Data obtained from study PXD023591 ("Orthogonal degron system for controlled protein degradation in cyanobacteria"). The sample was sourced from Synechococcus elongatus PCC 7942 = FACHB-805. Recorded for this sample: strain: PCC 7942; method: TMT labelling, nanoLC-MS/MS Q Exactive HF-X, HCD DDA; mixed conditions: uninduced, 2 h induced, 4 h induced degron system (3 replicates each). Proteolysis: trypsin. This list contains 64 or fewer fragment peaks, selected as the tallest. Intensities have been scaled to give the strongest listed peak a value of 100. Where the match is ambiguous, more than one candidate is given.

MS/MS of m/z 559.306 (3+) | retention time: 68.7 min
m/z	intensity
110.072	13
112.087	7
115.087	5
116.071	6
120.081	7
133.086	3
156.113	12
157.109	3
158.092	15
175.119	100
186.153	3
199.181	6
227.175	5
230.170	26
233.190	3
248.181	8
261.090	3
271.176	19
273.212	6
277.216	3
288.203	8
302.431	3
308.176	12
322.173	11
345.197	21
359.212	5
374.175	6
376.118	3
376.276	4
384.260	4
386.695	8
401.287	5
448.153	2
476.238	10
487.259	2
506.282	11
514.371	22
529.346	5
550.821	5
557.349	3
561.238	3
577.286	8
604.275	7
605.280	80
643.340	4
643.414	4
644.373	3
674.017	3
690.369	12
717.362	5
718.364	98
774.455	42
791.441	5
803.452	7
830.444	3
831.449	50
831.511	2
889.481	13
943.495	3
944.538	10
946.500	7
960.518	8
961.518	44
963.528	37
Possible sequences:
* [TMT6plex]-EFHEIFDVAALR - 99%
Modified residues: a TMT 6/10/11-plex tag on the N-terminus
Monoisotopic mass: 1674.8932 Da
Share of listed intensity explained: 29%
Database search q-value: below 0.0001
Annotation: Imm-H 110.072, Imm-R-NH3 112.087, Imm-F 120.081, y(1)-H2O 157.109, y(1)-NH3 158.092, y(1) 175.119, whole tag 230.170, y(2)-NH3 271.176, y(2) 288.203, b(3) 2+ 322.173, b(1) 359.212, b(4) 2+ 386.695, b(2) 506.282, y(5) 529.346, b(3) 643.340, y(6) 644.373, y(7) 791.441
Another precursor seems to contribute: [TMT6plex]-DMEIILR [z=2] - y(3) 401.287, b(2) 476.238, y(4) 514.371, b(3) 605.280, y(5) 643.414, b(4) 718.364, y(6) 774.455, b(5) 831.449, b(6) 944.538